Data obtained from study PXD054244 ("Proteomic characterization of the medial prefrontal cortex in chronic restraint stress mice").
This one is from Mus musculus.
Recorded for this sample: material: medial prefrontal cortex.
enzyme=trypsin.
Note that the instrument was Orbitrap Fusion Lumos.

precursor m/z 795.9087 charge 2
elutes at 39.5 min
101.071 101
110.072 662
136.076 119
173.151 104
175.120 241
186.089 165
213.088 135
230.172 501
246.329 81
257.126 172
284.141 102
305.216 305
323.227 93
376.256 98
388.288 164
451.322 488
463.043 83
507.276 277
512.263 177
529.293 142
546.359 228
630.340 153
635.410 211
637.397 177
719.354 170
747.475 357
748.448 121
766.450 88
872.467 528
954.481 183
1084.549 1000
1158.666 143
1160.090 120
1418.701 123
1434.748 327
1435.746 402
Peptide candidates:
- (+304.21)-SDPDLETPWAR 0.99
Mods: a TMTpro tag on the N-terminus | Calculated monoisotopic mass: 1589.8010 Da | Precursor mass error: +1.1 ppm | Bond coverage: 5 of 10 | Protein's organism: Mus musculus | Stretches of unproven order: S1-D2, P3-D4, L5-E6, P8-A10
Peak labels: 175.12 [y1], 529.29 [y4], 630.34 [y5], 872.47 [y7], 1084.55 [y9], 507.28 [b2], 719.35 [b4], 512.26 [y4-NH3], 305.22 [tag ion]